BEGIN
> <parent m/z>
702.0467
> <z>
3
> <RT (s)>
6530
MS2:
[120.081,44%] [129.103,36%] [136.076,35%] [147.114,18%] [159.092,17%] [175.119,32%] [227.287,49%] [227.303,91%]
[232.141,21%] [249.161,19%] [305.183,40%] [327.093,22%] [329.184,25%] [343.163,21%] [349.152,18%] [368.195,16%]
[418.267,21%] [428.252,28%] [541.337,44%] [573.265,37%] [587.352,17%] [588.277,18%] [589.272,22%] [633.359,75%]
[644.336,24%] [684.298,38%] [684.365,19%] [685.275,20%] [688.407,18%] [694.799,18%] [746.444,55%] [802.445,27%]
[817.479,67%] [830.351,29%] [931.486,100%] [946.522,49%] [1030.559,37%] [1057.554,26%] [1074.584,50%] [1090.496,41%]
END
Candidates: {"KAEVLFNEVQEALSQISAK": "confident"}
Modified residues: none; Theoretical neutral mass: 2103.1212 Da; Error: -1.4 ppm; Bonds covered: 14 of 18; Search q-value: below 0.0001; Precursor neutral mass: 2103.118 Da
Fragment assignments: Imm-F 120.081, y1-H2O 129.103, y1 147.114, y3 305.183, b3 329.184, int NEV 343.163, y4 418.267, b4 428.252, b5 541.337, y6 633.359, b11^2+ 644.336, b6 688.407, y7 746.444, b7 802.445, y8 817.479, b8 931.486, y9 946.522, b9 1030.559, y10-NH3 1057.554, y10 1074.584

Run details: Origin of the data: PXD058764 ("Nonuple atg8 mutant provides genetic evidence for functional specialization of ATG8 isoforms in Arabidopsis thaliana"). Sample organism: Arabidopsis thaliana. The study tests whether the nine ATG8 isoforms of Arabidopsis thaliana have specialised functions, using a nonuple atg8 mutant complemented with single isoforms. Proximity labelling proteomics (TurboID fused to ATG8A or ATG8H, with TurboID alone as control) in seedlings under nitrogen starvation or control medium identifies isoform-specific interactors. Conditions of this sample: strain: Col-0; material: seedlings, 7-day-old; extract: streptavidin pull-down of biotinylated proteins, on-bead trypsin digest. Digestion was done with trypsin. MS2 spectra: HCD, acquired on Orbitrap Exploris 480.